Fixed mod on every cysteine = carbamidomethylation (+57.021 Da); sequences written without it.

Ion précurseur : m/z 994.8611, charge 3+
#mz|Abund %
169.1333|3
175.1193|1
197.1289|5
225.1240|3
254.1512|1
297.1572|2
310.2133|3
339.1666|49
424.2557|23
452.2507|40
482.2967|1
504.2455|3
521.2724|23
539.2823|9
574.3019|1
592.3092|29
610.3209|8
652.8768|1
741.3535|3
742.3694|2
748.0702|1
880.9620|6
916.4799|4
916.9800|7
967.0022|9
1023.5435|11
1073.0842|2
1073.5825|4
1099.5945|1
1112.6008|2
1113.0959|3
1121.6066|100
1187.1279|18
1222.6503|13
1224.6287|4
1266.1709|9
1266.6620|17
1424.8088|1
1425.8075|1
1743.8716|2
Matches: {"(-17.03)-QLNLSAMPVLTAPQLIGLYICEENRR": "secure, 99%"}
Error: +5.0 ppm
Explained intensity: 95%
Backbone bonds with an ion: 13 of 25
From protein: Nuclear pore complex protein Nup133 (NUP133, Q8WUM0)
Protein positions: 1017-1042
Species: Homo sapiens
Residues the ladder does not order: Q1-L2, P13-E22, E23-R25
Explained peaks:
| m/z | ion |
|---|---|
| 175.1193 | y1+ |
| 197.1289 | a2+ |
| 225.1240 | b2+ |
| 297.1572 | int. APQ |
| 310.2133 | int. PVL |
| 339.1666 | b3+ |
| 424.2557 | a4+ |
| 452.2507 | b4+ |
| 482.2967 | int. PVLTA |
| 521.2724 | b5-H2O+ |
| 539.2823 | b5+ |
| 574.3019 | y4+ |
| 592.3092 | b6-H2O+ |
| 610.3209 | b6+ |
| 880.9620 | y14++ |
| 916.4799 | y15++ |
| 916.9800 | y15++ isotope |
| 967.0022 | y16++ |
| 1023.5435 | y17++ |
| 1073.0842 | y18++ |
| 1073.5825 | y18++ isotope |
| 1112.6008 | y19-H2O++ |
| 1113.0959 | y19-NH3++ |
| 1121.6066 | y19++ |
| 1187.1279 | y20++ |
| 1222.6503 | b12+ |
| 1266.1709 | y22++ |
| 1266.6620 | y22++ isotope |

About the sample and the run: The sample analysed here came from Homo sapiens. Sample details: extract: whole proteome; method: triplex SILAC (light/medium/heavy), basic reversed-phase fractionation, Q Exactive; silac mix: light DMSO, medium lenalidomide 1 uM, heavy lenalidomide 10 uM; fraction: 11. Proteins were digested with trypsin. Fragmentation | HCD.